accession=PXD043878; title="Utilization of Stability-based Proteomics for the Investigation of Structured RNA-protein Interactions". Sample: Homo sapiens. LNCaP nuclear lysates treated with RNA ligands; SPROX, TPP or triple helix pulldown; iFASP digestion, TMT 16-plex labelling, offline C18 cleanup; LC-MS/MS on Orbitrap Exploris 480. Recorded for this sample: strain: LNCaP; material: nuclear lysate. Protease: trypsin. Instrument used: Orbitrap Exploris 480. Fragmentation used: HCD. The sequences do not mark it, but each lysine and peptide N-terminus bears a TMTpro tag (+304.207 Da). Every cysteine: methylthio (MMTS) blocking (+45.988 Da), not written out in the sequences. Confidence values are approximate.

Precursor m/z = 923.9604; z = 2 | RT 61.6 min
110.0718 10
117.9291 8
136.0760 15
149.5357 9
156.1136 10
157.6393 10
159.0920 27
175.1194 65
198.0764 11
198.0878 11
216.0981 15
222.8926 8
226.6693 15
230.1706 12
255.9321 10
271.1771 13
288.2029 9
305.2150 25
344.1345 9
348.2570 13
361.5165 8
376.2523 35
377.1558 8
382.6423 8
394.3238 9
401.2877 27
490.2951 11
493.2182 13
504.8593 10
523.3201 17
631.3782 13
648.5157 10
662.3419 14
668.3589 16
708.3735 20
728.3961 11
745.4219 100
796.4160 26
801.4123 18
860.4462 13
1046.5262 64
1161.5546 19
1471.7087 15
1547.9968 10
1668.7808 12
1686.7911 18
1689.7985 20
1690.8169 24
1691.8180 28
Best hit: AFYDWDNTELIR (very high, 99%)
Modified residues: only the fixed ones
Mass error: -8.6 ppm
Share of listed intensity explained: 56%
Bonds covered: 10 of 11
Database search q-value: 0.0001
Protein: Coatomer subunit beta' (COPB2, P35606)
Position in protein: 448-459
Taxon: Homo sapiens
Observed mass: 1845.906 Da
Cleavage: one end was not made by the enzyme
Order not fixed by the main ion series: T8-E9
Annotation:
136.08: immonium Y
159.09: immonium W
175.12: y1
198.09: int. NT-H2O
216.10: int. NT
271.18: y2-NH3
288.20: y2
305.22: tag ion
348.26: a1
376.25: b1
401.29: y3
523.32: b2
631.38: y5
728.40: y6-NH3
745.42: y6
801.41: b4
860.45: y7
1046.53: y8
1161.55: y9